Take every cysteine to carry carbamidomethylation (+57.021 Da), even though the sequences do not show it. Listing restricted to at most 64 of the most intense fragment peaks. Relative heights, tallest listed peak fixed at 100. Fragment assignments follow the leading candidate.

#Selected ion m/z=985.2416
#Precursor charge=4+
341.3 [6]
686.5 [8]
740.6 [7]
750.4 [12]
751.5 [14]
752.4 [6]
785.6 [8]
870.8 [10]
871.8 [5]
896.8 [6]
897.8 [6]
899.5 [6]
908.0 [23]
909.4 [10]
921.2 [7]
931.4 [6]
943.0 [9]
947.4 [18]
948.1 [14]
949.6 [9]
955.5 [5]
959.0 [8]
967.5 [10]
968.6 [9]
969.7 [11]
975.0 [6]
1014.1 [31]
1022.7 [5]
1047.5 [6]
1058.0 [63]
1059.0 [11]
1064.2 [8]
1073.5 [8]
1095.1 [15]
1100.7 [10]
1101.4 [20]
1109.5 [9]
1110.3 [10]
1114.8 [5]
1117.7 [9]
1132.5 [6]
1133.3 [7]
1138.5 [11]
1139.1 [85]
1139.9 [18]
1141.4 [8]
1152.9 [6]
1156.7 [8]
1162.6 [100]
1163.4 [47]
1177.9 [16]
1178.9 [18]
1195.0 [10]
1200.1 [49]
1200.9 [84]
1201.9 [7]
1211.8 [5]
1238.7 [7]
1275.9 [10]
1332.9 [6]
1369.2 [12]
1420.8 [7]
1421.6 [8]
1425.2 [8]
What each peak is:
ion	m/z
b_4	341.3
y_6	750.4
b_8-NH3	751.5
b_8-NH3 13C	752.4
y_21^3+	785.6
y_24^3+	870.8
b_18^2+	896.8
b_9	899.5
y_26^3+	947.4
y_28^3+	1014.1
y_19^2+	1073.5
y_30^3+ or y_20-NH3^2+	1100.7
y_20^2+	1109.5
b_33^3+	1139.1
y_32^3+	1162.6
y_21^2+	1177.9
b_24^2+	1195.0
y_33^3+	1200.1
y_36^3+	1275.9
y_12	1421.6
Proposed peptides:
- IGGILANEMTVDDAALHAAIIAINEAIDKEDPEETM[+15.9949]K [strong]
Mods: oxidation on M36
Elemental formula: C168H277N43O61S2
Theoretical neutral mass: 3936.9337 Da
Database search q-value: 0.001

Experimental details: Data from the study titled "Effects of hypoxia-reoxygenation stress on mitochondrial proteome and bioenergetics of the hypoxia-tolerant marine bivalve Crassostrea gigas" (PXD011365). The sample analysed here came from Magallana gigas. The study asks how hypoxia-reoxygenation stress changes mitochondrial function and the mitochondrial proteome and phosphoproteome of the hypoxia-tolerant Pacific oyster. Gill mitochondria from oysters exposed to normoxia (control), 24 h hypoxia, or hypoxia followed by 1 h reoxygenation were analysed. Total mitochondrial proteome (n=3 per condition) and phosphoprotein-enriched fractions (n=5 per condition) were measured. The sample: material: gill mitochondria; extract: phosphoprotein-enriched mitochondrial proteins. Proteins were proteolysed with trypsin. Low-resolution MS/MS; allow 0.5 m/z on fragment masses.